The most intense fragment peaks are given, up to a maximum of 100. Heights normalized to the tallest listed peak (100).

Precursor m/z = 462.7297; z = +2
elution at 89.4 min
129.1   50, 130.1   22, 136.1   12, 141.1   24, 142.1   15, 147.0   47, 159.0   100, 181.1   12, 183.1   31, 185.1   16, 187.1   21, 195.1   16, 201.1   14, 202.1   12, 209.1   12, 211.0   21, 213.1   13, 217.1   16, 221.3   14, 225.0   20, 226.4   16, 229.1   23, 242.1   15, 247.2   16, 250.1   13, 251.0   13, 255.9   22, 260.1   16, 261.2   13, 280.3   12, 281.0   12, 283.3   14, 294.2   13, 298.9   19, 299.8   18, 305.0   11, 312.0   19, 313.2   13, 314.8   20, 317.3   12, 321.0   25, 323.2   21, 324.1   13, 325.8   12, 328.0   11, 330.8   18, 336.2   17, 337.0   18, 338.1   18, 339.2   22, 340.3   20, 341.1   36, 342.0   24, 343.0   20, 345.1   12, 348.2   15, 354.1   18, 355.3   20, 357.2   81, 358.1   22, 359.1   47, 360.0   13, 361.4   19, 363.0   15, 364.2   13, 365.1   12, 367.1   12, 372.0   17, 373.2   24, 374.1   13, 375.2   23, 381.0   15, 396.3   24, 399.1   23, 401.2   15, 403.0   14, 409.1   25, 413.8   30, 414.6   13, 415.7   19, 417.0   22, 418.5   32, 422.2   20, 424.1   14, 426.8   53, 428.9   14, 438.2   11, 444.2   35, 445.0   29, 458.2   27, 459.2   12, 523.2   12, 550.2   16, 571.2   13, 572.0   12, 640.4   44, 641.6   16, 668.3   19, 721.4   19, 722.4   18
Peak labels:
147.0 y1+ +K
260.1 y2+ +L
357.2 y3+ +P
458.2 y4+ +T
571.2 y5+ +L
187.1 b2+ +DA
354.1 b3+ +S(ph)
129.1 y1-H2O+
640.4 y6-H3PO4+
255.9 b3-H3PO4+
159.0 a2+
413.8 prec-H3PO4++
358.1 y3+ M+1
641.6 y6-H3PO4+ M+1
Putative peptide: DAS(ph)LTPLK - near certain
Formula: C37H66N9O16P | Calculated mass: 923.4365 Da | Share of listed intensity explained: 25% | Bonds covered: 6 of 7 | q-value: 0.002 | Protein's organism: Saccharomyces cerevisiae | Observed mass: 923.445 Da | Order not shown by the fragments: D1-A2

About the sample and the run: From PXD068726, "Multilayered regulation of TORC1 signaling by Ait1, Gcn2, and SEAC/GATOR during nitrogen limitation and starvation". Species of origin: Saccharomyces cerevisiae. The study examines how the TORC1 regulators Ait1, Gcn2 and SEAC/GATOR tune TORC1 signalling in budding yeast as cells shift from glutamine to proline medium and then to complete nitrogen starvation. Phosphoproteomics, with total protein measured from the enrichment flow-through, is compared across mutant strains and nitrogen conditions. Digestion was done with trypsin. The mass spectrometer used for acquisition was Orbitrap Fusion Lumos. Fragment tolerance: 0.5 m/z.